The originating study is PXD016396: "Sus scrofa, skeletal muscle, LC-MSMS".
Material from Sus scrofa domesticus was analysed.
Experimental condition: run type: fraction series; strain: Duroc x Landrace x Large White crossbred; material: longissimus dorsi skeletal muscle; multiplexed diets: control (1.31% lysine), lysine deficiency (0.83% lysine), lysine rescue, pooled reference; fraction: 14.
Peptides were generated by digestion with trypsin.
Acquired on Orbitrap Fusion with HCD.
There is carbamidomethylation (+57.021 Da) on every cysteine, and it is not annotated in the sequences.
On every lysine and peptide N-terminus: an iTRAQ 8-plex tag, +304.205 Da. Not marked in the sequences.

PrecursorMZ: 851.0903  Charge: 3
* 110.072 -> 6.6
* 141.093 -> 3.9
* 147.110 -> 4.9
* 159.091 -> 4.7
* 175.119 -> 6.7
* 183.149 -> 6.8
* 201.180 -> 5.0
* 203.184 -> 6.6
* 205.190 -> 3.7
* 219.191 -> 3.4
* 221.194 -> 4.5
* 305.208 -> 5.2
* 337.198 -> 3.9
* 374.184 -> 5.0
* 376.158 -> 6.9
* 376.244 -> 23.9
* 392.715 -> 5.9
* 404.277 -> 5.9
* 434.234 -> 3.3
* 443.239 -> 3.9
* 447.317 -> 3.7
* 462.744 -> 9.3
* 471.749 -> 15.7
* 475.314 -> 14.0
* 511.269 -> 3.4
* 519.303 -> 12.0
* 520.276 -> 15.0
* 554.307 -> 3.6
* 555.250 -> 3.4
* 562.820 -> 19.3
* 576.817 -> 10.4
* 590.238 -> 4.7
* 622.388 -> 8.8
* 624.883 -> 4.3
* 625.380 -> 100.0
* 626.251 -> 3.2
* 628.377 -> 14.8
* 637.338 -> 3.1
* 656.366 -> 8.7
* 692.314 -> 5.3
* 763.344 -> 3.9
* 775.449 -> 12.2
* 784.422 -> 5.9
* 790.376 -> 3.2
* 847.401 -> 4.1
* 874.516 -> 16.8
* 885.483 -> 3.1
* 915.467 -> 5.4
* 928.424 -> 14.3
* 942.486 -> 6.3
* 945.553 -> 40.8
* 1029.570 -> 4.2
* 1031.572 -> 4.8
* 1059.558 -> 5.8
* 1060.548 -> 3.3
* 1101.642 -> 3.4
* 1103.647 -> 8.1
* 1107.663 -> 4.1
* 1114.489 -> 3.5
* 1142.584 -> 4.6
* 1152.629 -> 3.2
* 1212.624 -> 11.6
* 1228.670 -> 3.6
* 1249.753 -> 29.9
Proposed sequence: VDHQTGPIVWGEPGTNGQHAF
Posterior probability: 99%
Molecular formula: C107[13C]7H167N32[15N]O34 | Explained intensity: 27% | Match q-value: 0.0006 | Precursor neutral mass: 2550.249 Da
What each peak is: 110.07 -> imm. H, 159.09 -> imm. W, 374.18 -> y3, 392.72 -> b4++, 404.28 -> b1, 434.23 -> b5-H2O++, 443.24 -> b5++, 462.74 -> b6-H2O++, 471.75 -> b6++, 511.27 -> b7-H2O++, 519.30 -> b2, 520.28 -> b7++, 555.25 -> internal PGTNGQ, 576.82 -> b8++, 628.38 -> a3, 656.37 -> b3, 784.42 -> b4, 928.42 -> y9, 942.49 -> b6, 1114.49 -> y11, 1152.63 -> b8